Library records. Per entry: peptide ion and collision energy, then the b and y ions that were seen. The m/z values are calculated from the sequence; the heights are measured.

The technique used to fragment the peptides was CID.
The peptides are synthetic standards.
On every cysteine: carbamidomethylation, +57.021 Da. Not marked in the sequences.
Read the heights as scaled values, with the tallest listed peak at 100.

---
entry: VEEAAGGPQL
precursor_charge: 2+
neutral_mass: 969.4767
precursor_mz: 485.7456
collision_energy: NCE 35
ms2:
  229.12: 7  # b2
  260.16: 2  # y2
  357.21: 10  # y3
  358.16: 13  # b3
  414.23: 25  # y4
  429.20: 40  # b4
  471.26: 100  # y5
  500.24: 84  # b5
  542.29: 21  # y6
  557.26: 23  # b6
  613.33: 14  # y7
  614.28: 12  # b7
  711.33: 3  # b8
  742.37: 2  # y8
  839.39: 18  # b9

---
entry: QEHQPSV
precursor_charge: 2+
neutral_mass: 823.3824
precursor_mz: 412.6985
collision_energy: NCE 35
ms2:
  302.17: 37  # y3
  354.16: 68  # b6²⁺
  395.17: 100  # b3
  523.23: 21  # b4
  567.29: 5  # y5
  707.31: 11  # b6

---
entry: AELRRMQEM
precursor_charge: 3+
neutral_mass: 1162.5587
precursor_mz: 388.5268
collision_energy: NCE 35
ms2:
  150.06: 11  # y1
  201.09: 7  # b2
  279.10: 1  # y2
  313.69: 1  # b5²⁺
  314.17: 1  # b3
  379.21: 12  # b6²⁺
  425.70: 1  # y6²⁺
  443.24: 13  # b7²⁺
  482.25: 25  # y7²⁺
  507.76: 100  # b8²⁺
  538.20: 3  # y4
  546.77: 6  # y8²⁺
  626.37: 6  # b5

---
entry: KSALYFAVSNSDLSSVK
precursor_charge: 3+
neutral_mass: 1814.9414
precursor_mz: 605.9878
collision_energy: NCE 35
ms2:
  333.21: 17  # y3
  355.70: 4  # b6²⁺
  391.22: 30  # b7²⁺
  400.26: 13  # b4
  420.25: 26  # y4
  425.22: 13  # y8²⁺
  440.75: 74  # b8²⁺
  468.74: 39  # y9²⁺
  484.27: 43  # b9²⁺
  518.27: 35  # y10²⁺
  533.33: 22  # y5
  541.29: 22  # b10²⁺
  553.79: 13  # y11²⁺
  563.32: 26  # b5
  584.80: 43  # b11²⁺
  627.32: 9  # y12²⁺
  642.32: 22  # b12²⁺
  648.36: 43  # y6
  698.86: 22  # b13²⁺
  710.39: 30  # b6
  735.39: 52  # y7
  742.38: 43  # b14²⁺
  781.42: 100  # b7
  800.91: 4  # y15²⁺
  835.43: 35  # b16²⁺
  844.43: 4  # y16²⁺
  849.43: 43  # y8
  880.49: 74  # b8
  936.46: 70  # y9
  967.52: 13  # b9
  1035.53: 9  # y10

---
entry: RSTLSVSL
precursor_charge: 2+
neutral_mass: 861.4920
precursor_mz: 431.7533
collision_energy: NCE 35
ms2:
  132.10: 10  # y1
  219.13: 56  # y2
  318.20: 7  # y3
  322.69: 3  # b6²⁺
  366.21: 33  # b7²⁺
  405.23: 18  # y4
  458.27: 8  # b4
  545.30: 11  # b5
  644.37: 100  # b6
  731.40: 51  # b7

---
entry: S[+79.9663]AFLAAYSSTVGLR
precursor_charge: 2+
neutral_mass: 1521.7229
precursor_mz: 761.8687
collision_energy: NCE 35
ms2:
  288.20: 36  # y2
  345.22: 32  # y3
  360.21: 3  # y7²⁺
  386.11: 69  # b3
  441.74: 3  # y8²⁺
  444.29: 21  # y4
  499.20: 21  # b4
  512.77: 9  # y10²⁺
  545.34: 24  # y5
  569.32: 6  # y11²⁺
  570.23: 28  # b5
  632.37: 74  # y6
  641.27: 11  # b6
  642.85: 10  # y12²⁺
  678.37: 9  # y13²⁺
  719.40: 90  # y7
  804.33: 19  # b7
  882.47: 100  # y8
  891.36: 6  # b8
  953.51: 97  # y9
  978.40: 5  # b9
  1024.54: 83  # y10
  1079.44: 9  # b10
  1137.63: 49  # y11
  1178.51: 13  # b11
  1235.53: 5  # b12
  1348.62: 5  # b13